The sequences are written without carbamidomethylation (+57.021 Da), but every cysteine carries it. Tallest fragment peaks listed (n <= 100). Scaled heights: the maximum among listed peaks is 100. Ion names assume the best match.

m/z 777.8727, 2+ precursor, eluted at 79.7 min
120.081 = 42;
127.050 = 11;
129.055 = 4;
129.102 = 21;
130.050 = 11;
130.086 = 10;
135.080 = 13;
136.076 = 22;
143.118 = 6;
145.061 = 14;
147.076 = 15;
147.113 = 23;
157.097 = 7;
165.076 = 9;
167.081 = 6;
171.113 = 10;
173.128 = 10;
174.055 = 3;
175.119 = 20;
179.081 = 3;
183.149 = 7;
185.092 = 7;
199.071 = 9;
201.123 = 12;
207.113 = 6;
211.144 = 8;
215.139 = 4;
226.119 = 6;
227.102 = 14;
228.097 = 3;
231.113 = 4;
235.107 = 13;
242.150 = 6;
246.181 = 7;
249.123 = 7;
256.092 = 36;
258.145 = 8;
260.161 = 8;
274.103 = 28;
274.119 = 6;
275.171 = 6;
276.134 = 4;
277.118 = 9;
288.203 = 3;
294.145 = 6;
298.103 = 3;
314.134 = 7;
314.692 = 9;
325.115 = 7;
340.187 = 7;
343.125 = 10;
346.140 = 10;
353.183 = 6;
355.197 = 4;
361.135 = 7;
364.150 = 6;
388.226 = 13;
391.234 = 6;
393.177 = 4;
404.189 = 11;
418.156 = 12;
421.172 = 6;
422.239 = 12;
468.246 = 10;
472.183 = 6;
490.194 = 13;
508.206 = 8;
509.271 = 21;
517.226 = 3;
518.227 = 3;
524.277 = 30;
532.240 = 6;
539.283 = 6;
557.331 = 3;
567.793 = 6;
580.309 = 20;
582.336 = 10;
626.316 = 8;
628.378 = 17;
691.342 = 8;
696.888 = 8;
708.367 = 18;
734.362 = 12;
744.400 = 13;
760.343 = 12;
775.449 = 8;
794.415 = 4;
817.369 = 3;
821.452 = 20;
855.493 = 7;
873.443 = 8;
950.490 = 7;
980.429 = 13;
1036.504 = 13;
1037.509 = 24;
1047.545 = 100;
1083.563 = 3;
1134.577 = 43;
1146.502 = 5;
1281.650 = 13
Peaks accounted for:
147.113: y1
275.171: y2
422.239: y3
509.271: y4
580.309: y5
708.367: y6
821.452: y7
950.490: y8
1047.545: y9
524.277: y9++
1134.577: y10
567.793: y10++
1281.650: y11
145.061: b2
274.103: b3
421.172: b4
508.206: b5
129.102: y1-H2O
130.086: y1-NH3
258.145: y2-NH3
691.342: y6-NH3
127.050: b2-H2O
256.092: b3-H2O
490.194: b5-H2O
393.177: a4
157.097: int SP-CO
167.081: int SP-H2O
185.092: int SP
207.113: int FS-CO
227.102: int PE
235.107: int FS
242.150: int LQ
249.123: int EF-CO
276.134: int FQ
277.118: int EF
314.134: int SPE
340.187: int PEL
346.140: int SEF-H2O
364.150: int SEF
468.246: int PELQ
539.283: int PELQA
626.316: int PELQAS
120.081: immonium F
Matches:
#1 GSEFSPELQASFQK	99%
PTMs: none | Mass error: -3.4 ppm | Cleavages seen: 12 of 13 | Order not fixed by the main ion series: G1-S2

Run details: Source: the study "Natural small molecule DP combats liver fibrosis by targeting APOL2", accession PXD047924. The sample material stems from Homo sapiens. Sample conditions: strain: LX-2; material: hepatic stellate cells (live-cell labeling); comparison: 20 µM DP-PT probe versus 20 µM DP-PT probe plus 100 µM DP. For digestion, trypsin was used. The peptide ions were fragmented by HCD; the mass spectrometer was Q Exactive.